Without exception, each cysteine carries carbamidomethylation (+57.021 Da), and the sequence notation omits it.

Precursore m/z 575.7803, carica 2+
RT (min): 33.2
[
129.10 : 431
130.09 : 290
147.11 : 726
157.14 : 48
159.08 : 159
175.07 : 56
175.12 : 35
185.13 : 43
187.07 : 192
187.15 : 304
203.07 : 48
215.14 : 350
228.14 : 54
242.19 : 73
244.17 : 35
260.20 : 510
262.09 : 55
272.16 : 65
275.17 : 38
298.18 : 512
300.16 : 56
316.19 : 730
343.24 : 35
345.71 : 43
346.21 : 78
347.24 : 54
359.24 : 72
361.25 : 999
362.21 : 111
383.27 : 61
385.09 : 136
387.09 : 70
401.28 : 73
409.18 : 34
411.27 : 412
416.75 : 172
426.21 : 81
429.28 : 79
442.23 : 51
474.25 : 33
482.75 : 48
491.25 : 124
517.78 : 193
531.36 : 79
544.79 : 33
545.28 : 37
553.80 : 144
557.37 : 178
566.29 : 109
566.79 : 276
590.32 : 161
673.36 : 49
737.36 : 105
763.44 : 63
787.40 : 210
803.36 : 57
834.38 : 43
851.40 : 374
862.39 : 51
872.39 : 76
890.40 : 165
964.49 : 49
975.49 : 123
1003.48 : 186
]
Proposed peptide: DAINM[Oxidation]VESGAK, 0.99
Modified residues: oxidation on M5
Monoisotopic mass: 1149.5336 Da
Error: +10.8 ppm
Intensity explained: 32%
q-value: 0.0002
What each peak is: y1 (147.11), y3 (275.17), y4 (362.21), y5 (491.25), y6 (590.32), y7 (737.36), y8 (851.40), y8++ (426.21), y9 (964.49), y9++ (482.75), b2 (187.07), b3 (300.16), y1-H2O (129.10), y1-NH3 (130.09), y7-CH4SO (673.36), y8-CH4SO (787.40), y8-NH3 (834.38), a2 (159.08), a3 (272.16)

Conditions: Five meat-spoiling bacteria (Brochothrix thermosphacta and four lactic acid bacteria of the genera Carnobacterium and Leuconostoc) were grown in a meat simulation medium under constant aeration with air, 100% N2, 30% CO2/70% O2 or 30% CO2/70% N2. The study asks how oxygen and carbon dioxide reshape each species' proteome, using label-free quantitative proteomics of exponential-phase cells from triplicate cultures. Sample details: material: bacterial cells; medium: meat simulation medium; time: exponential growth phase. The proteins were cleaved with trypsin. Spectra from Q Exactive HF-X, fragmentation method HCD.